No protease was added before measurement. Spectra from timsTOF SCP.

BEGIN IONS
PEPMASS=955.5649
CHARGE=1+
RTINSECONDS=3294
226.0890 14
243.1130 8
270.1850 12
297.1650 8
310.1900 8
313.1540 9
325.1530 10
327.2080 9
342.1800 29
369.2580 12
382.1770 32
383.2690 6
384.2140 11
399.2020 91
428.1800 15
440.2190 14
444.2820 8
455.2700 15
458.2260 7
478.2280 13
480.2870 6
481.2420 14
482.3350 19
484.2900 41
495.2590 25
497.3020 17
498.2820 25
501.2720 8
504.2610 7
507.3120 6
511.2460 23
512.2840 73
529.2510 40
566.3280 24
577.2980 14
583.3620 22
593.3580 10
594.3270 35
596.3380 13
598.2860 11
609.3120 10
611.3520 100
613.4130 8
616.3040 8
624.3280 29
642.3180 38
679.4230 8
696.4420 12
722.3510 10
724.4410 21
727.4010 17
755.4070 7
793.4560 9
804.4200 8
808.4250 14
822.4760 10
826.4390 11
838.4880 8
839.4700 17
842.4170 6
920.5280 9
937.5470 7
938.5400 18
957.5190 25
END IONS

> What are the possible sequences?
NQVGIVLNV
Probability correct: 99%
Not ruled out: none

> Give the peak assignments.
243.1130 = b2, 270.1850 = int VGI, 327.2080 = y3-H2O, 342.1800 = b3, 369.2580 = int VGIV, 382.1770 = b4-NH3, 383.2690 = int GIVL, 399.2020 = b4, 444.2820 = y4, 484.2900 = a5, 495.2590 = b5-NH3, 512.2840 = b5, 583.3620 = a6, 593.3580 = b6-H2O, 594.3270 = b6-NH3, 611.3520 = b6, 696.4420 = y7-NH3, 724.4410 = b7, 838.4880 = b8, 937.5470 = prec-H2O, 938.5400 = prec-NH3